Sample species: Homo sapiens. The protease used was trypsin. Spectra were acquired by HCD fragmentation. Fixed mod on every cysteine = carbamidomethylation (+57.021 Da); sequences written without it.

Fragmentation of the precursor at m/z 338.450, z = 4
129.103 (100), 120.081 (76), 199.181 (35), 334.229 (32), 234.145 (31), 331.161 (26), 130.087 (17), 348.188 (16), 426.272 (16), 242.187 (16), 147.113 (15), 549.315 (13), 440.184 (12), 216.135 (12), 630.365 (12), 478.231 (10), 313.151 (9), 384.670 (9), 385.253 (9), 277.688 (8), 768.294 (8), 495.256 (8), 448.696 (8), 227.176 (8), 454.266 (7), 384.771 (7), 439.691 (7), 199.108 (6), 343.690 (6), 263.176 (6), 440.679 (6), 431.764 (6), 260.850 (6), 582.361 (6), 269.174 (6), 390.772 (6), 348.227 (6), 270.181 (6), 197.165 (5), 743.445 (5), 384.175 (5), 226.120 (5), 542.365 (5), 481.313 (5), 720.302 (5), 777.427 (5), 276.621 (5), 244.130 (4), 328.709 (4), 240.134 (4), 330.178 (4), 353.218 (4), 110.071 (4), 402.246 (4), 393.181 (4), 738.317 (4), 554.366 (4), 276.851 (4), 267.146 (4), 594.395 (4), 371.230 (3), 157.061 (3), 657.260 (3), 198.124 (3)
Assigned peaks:
120.081 Imm-F
129.103 y1-H2O+
130.087 y1-NH3+
147.113 y1+
199.181 a2+
216.135 y2-H2O+
227.176 b2+
234.145 y2+
330.178 y3-H2O+
331.161 y3-NH3+
348.188 y3+
353.218 LKE-H2O internal
371.230 LKE internal
478.231 y4-NH3+
495.256 y4+
738.317 y6-NH3+
Sequence: LLKLKEMFNSK
Match confidence: firm, 99%
Matched intensity: 53%; Backbone bonds with an ion: 5 of 10; Residues whose order the peaks leave open: K3-M7